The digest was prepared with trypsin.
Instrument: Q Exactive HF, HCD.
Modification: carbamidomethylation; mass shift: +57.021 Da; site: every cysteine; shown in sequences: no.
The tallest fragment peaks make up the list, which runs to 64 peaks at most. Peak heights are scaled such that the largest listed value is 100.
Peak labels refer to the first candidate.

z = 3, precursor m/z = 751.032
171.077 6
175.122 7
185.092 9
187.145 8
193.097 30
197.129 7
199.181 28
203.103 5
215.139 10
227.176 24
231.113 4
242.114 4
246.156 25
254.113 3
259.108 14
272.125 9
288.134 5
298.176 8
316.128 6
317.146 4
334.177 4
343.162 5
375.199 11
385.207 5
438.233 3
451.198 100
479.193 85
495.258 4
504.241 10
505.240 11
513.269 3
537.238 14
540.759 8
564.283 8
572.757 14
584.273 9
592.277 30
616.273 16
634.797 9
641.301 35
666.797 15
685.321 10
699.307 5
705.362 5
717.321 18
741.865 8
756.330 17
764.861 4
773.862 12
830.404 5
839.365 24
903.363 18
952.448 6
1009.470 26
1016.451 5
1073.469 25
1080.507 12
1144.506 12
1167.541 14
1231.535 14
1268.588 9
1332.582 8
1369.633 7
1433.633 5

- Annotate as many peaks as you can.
  175.122	y1
185.092	TT-18 internal
187.145	LT-28 internal
197.129	LT-18 internal
199.181	LI-28 internal
203.103	TT internal
215.139	LT internal
227.176	LI internal
231.113	a2
246.156	y2
259.108	b2
288.134	a3
316.128	b3
317.146	TSAG internal
334.177	GYL internal
375.199	y3
451.198	a4
479.193	b4
504.241	y4
505.240	y9-64^2
537.238	y9^2
540.759	y10-64^2
564.283	a5
572.757	y10^2
584.273	y11-64^2
592.277	b5
616.273	y11^2
634.797	y12-64^2
641.301	y5
666.797	y12^2
685.321	y13-64^2
705.362	b6
717.321	y13^2
741.865	y14-64^2
756.330	y6
764.861	y14-18^2
773.862	y14^2
830.404	y15^2
839.365	y7-64
903.363	y7
952.448	y8-64
1009.470	y9-64
1016.451	y8
1073.469	y9
1080.507	y10-64
1144.506	y10
1167.541	y11-64
1231.535	y11
1268.588	y12-64
1332.582	y12
1369.633	y13-64
1433.633	y13

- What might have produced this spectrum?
  (-17.03)-QFGYLILTTSAGIM(+15.99)DHEEAR
Estimated confidence: 99%
Other candidates: nothing close

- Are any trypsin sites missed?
  Count: 0.

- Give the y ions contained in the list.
  y1, y2, y3, y4, y5, y6, y7, y8, y9, y10, y11, y12, y13, y14 and y15.

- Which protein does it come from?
  Ribosomal Protein, Small subunit (rps-15a, O17218, Caenorhabditis elegans), residues 98 to 117.